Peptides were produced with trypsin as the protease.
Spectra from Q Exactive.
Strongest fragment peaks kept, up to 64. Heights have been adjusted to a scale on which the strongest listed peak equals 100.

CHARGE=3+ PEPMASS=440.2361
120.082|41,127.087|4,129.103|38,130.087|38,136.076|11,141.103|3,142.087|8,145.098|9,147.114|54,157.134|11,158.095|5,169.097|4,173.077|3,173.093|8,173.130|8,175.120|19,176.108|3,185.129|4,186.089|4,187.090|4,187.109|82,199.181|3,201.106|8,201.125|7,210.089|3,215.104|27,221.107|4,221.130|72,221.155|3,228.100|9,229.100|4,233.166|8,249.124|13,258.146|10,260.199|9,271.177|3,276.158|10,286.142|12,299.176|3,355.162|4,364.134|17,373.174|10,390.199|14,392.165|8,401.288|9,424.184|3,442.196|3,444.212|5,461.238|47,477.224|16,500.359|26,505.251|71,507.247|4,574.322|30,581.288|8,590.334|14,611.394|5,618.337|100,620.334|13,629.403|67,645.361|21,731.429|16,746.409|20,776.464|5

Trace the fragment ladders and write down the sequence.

The precursor at m/z 440.2361, charge 3+, has a neutral mass of 1317.686 Da.

With water plus a proton (19.018) as the starting point, the y ladder from the C-terminus reads:
y1 147.114: +128.096 = K
y2 276.158: +129.044 = E
y3 390.199: +114.041 = N
y4 461.238: +71.039 = A
y5 574.322: +113.084 = L/I
y6 645.361: +71.039 = A
y7 746.409: +101.048 = T
From the last y ion to the intact peptide (MH+): 572.28 = a gap, not read here

b ladder as read from the N-terminus, with a proton (1.007) as the base:
b2 215.104: +214.097 = maybe D + V; order not shown
b3 286.142: +71.038 = A
b4 373.174: +87.032 = S

Joining the ladders at b 373.174 and y 746.409: 200.12 = maybe L/I + S, or T + V; order not shown

Combined: [gap 214.097]AS[gap 200.12]TALANEK. These steps give only the mass of each gap. I and L are not distinguished.

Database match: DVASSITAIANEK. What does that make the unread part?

Gap 214.097 -> DV (214.095)
Gap 200.12 -> SI (200.116)
Peptide mass: 1317.678 Da (calculated).

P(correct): 0.99
Fragment ions: y1 = 147.114 | y2 = 276.158 | y3 = 390.199 | y4 = 461.238 | y5 = 574.322 | y6 = 645.361 | y7 = 746.409 | b2 = 215.104 | b3 = 286.142 | b4 = 373.174 | y1-18 = 129.103 | y1-17 = 130.087 | y3-17^2 = 187.090 | y4-17 = 444.212 | b4-18 = 355.162 | b5-18 = 442.196 | a2 = 187.109 | a3 = 258.146 | int(IAN) = 299.176